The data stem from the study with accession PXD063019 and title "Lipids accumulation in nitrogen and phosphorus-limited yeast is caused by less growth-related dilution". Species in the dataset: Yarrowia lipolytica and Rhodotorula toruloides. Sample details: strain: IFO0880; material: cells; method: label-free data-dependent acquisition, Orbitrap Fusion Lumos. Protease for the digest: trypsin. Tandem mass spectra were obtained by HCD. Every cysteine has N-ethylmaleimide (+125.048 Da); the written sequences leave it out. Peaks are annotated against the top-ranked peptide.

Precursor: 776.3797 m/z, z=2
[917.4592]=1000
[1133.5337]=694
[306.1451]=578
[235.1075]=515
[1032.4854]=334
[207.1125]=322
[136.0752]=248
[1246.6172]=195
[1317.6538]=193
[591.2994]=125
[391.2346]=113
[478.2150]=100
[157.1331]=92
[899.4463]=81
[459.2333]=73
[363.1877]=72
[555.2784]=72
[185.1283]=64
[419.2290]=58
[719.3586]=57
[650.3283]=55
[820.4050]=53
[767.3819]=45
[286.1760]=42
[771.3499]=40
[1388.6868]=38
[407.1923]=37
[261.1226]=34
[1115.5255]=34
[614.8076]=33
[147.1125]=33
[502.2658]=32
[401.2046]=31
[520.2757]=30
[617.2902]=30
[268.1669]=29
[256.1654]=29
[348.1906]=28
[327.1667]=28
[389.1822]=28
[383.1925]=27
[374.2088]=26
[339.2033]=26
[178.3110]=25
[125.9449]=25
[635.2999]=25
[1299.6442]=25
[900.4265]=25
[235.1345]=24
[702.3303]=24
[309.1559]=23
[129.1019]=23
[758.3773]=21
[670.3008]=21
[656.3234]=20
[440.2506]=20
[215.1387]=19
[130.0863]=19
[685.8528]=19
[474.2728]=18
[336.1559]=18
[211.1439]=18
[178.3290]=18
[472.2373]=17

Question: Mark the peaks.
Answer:
- 147.1125: y1+
- 363.1877: y3+
- 478.2150: y4+
- 591.2994: y5+
- 719.3586: y6+
- 820.4050: y7+
- 917.4592: y8+
- 459.2333: y8++
- 1032.4854: y9+
- 1133.5337: y10+
- 1246.6172: y11+
- 1317.6538: y12+
- 1388.6868: y13+
- 235.1075: b2+
- 306.1451: b3+
- 419.2290: b4+
- 520.2757: b5+
- 635.2999: b6+
- 129.1019: y1-H2O+
- 130.0863: y1-NH3+
- 702.3303: y6-NH3+
- 899.4463: y8-H2O+
- 900.4265: y8-NH3+
- 1115.5255: y10-H2O+
- 614.8076: y11-H2O++
- 1299.6442: y12-H2O+
- 650.3283: y12-H2O++
- 502.2658: b5-H2O+
- 617.2902: b6-H2O+
- 207.1125: a2+
- 391.2346: a4+
- 767.3819: precursor-H2O++
- 157.1331: AL-CO internal
- 185.1283: AL internal
- 215.1387: LT internal
- 256.1654: AAL internal
- 268.1669: ALT-H2O internal
- 286.1760: ALT internal
- 309.1559: PTQ-H2O internal
- 327.1667: PTQ internal
- 401.2046: ALTD internal
- 440.2506: PTQL internal
- 555.2784: PTQLD internal
- 136.0752: imm. Y

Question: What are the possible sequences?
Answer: YAALTDPTQLDSEK
Confidence in the match: 99%
Runners-up: none

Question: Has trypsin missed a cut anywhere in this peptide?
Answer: The peptide contains none.

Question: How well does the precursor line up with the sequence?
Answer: We calculate m/z 776.3805, so the error is -1.0 ppm.